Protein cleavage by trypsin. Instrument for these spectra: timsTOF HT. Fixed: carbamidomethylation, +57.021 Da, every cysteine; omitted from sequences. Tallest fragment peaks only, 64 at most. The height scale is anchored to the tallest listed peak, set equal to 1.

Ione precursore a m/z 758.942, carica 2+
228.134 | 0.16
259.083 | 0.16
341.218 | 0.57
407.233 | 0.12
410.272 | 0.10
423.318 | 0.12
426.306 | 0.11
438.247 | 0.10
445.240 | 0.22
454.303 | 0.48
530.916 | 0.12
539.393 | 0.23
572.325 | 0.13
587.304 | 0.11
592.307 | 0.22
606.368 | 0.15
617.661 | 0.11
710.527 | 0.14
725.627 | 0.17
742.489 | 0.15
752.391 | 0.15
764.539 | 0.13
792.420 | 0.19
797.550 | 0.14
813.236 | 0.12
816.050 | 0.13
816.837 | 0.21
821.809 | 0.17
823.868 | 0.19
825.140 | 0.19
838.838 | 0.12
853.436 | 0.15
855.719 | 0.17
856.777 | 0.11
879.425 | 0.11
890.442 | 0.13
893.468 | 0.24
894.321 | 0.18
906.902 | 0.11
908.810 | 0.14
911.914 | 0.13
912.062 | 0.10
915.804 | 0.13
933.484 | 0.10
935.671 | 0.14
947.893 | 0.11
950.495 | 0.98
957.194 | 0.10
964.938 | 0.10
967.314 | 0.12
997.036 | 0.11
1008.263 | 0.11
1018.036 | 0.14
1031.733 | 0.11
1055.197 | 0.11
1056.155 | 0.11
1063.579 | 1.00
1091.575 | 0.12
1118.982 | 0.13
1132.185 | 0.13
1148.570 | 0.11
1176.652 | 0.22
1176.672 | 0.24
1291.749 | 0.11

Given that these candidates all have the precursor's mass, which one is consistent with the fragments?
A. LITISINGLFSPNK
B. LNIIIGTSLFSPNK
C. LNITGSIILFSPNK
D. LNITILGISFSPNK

Chosen: B (LNIIIGTSLFSPNK). b and y ions matched in the spectrum: 2 for A, 10 for B, 5 for C and 6 for D.

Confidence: near certain
Peak identities: y(10) = 1063.579, y(9) = 950.495, b(3) = 341.218, b(4) = 454.303, y(11) = 1176.672, y(8) = 893.468, y(4) = 445.240, y(5) = 592.307, y(7) = 792.420, b(2) = 228.134, a(4) = 426.306